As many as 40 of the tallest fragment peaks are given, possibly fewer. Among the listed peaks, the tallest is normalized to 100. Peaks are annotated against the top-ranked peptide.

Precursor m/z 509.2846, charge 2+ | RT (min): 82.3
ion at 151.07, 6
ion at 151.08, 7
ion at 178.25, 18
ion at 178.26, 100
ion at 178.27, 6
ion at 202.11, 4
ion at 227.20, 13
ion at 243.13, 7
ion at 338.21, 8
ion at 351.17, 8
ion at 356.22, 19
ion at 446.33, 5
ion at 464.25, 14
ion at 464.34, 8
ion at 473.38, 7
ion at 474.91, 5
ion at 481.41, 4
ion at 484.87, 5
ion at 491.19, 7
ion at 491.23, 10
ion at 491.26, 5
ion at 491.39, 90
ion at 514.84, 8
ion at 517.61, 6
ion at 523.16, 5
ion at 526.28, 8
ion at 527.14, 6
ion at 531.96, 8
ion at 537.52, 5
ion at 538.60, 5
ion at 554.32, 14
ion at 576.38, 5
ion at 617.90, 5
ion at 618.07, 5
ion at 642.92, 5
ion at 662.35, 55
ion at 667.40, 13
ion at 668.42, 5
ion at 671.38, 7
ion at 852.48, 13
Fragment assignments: b2 (243.13) | b3-H2O (338.21) | y3 (351.17) | b3 (356.22) | y4 (464.25) | b5 (554.32) | y6 (662.35) | b6 (667.40) | b8 (852.48)
Peptide: EIIPTLGQF
Est. probability: 99%
Competing matches: none
Mods: none
Molecular formula: C48H76N10O14
Theoretical neutral mass: 1016.5542 Da
Precursor error: +0.4 ppm
Intensity explained: 28%
Bonds covered: 5 of 8
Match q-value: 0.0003
Protein match: Versican core protein (VCAN, P13611)
Protein positions: 2736-2744
Taxon: Homo sapiens
Precursor neutral mass: 1016.555 Da
Order taken from the database: E1-I2, P4-T5, G7-Q8

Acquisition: Sample source (organism): Homo sapiens. The samples were not digested with a protease. Instrument: Orbitrap Fusion Lumos, CID.